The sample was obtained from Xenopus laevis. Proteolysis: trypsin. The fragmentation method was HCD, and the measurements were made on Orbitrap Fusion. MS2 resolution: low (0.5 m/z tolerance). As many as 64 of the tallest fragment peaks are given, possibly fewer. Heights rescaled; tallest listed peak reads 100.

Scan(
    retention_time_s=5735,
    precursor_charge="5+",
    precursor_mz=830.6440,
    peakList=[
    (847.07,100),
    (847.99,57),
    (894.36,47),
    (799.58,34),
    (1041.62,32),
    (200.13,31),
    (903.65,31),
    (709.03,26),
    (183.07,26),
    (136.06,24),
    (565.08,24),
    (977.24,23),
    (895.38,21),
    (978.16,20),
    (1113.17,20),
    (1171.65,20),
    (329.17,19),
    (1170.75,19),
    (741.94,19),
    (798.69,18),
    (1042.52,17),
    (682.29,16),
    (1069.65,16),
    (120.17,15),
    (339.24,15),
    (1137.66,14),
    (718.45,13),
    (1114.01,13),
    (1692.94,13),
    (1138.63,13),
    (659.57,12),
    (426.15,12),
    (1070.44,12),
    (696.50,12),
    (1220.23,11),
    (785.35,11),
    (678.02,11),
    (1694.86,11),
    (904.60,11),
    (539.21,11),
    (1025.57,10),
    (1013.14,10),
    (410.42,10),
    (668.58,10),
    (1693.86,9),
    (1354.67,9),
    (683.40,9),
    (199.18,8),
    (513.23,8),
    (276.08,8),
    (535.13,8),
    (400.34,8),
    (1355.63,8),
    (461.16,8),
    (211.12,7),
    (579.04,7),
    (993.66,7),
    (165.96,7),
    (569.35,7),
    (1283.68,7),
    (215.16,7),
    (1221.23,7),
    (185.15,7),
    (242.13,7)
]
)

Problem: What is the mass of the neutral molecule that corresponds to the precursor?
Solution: From (m/z − 1.00728) × 5 we get 4148.184 Da.

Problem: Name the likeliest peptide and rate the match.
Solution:
1. AQEIAIQNRLPTVYLVDSGGAFLPLQAELFPDKQHGGR 0.99

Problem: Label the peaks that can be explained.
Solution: Imm-F at 120.17, Imm-Y at 136.06, b2-NH3 at 183.07, b2 at 200.13, y2-NH3 at 215.16, b3 at 329.17, y4 at 426.15, b5 at 513.23, b10++ at 569.35, b12++ at 668.58, y12++ at 678.02, y6 at 682.29, y6 M+1 at 683.40, y13++ at 741.94, y14++ at 798.69, b14++ at 799.58, y15++ at 847.07, y8 at 894.36, y8 M+1 at 895.38, y16++ at 903.65, y17++ at 977.24, y9 at 1041.62, y9 M+1 at 1042.52, y20++ at 1069.65, y21++ at 1113.17, b10 at 1137.66, y22++ at 1170.75, y23++ or b23-H2O++ at 1220.23, y11 at 1283.68, y12 at 1354.67, y12 M+1 at 1355.63, y15 at 1692.94, y15 M+1 at 1693.86

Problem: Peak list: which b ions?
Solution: b2, b3, b5, b10, b12 and b14.

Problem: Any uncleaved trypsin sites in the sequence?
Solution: 2: after R9 and K33.

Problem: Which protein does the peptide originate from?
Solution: methylcrotonoyl-CoA carboxylase (LOC108714206, A0A8J1MYD4), residues 161 to 198 (other genes whose proteins hold it: 1).